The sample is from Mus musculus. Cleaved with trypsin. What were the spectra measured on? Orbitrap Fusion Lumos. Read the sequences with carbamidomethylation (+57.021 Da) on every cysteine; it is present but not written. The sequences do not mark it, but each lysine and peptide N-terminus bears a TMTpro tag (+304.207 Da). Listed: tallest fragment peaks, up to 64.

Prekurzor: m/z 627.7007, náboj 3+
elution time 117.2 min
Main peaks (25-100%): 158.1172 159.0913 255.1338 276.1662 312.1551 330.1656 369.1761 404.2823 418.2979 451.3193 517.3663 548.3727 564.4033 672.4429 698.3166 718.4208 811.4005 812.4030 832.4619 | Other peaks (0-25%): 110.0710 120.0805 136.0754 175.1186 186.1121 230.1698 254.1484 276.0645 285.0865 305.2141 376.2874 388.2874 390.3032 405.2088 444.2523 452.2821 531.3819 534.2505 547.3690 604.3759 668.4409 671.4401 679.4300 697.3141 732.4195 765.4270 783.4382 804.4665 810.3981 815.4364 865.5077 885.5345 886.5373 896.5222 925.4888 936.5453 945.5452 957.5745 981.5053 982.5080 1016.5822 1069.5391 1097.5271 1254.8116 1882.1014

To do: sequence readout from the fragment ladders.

For the precursor at m/z 627.7007 in charge state 3+, the neutral mass is 1880.080 Da.

From a start of water plus a proton (19.018), the y ions read from the C-terminal end:
y1 451.3193: +432.3015 = K(+304.21)
y2 564.4033: +113.0840 = L/I
y3 679.4300: +115.0267 = D
y4 865.5077: +186.0777 = W
y5 936.5453: +71.0376 = A
The last y ion falls 944.54 short of MH+, which corresponds to an unresolved gap

b ladder from the N-terminus, baseline proton = 1.007:
b1 418.2979: +417.2906 = L/I with the terminal +304.21
b2 604.3759: +186.0780 = W
b3 718.4208: +114.0449 = N
b4 832.4619: +114.0411 = N
b5 945.5452: +113.0833 = L/I
b6 1016.5822: +71.0370 = A

Matched peptide: LWNNLAWDLK. Calculated mass: 1880.081 Da. Note that the steps do not separate L from I.

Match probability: 0.99
Fragment annotation:
immonium W	159.09
cleaved tag	305.21
a1	390.30
b1	418.30
y1	451.32
y2	564.40
b2	604.38
y3	679.43
b3	718.42
a4	804.47
b4-17	815.44
b4	832.46
y4	865.51
y5	936.55
b5	945.55
b6	1016.58